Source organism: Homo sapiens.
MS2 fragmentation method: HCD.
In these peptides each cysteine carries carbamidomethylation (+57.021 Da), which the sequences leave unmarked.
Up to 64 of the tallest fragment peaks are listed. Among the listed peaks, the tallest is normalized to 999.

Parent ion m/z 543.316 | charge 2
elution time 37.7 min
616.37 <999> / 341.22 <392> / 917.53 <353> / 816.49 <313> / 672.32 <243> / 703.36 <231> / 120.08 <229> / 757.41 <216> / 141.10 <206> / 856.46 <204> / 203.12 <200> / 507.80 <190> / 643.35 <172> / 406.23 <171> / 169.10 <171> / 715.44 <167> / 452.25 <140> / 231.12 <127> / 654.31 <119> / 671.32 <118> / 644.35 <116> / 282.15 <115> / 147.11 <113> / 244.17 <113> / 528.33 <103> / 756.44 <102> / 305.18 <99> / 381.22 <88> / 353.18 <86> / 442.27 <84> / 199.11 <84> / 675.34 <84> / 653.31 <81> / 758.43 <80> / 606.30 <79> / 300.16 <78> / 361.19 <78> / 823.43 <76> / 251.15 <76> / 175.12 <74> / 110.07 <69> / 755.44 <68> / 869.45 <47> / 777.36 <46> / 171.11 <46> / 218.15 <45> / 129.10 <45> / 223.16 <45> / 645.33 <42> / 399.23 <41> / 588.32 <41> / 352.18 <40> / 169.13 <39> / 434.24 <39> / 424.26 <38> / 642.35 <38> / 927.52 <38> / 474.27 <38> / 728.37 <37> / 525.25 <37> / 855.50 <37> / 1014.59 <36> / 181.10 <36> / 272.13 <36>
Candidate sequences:
#1 APTTVPITSAK [0.99]
Mods: none; Chemical formula: C48H84N12O16; Theoretical neutral mass: 1084.6128 Da; Matched intensity: 45%; Source protein: Beta-crystallin B1 (CRYBB1, P53674); Location: 40-50; Organism: Homo sapiens; Observed mass: 1084.617 Da
Ions assigned:
147.11: y1
218.15: y2
305.18: y3
406.23: y4
616.37: y6
715.44: y7
816.49: y8
917.53: y9
1014.59: y10
507.80: y10²⁺
169.10: b2
129.10: y1-H2O
353.18: b4-H2O
452.25: b5-H2O
141.10: a2
171.11: internal PT-CO
181.10: internal PT-H2O
199.11: internal PT
282.15: internal PTT-H2O
300.16: internal PTT
399.23: internal PTTV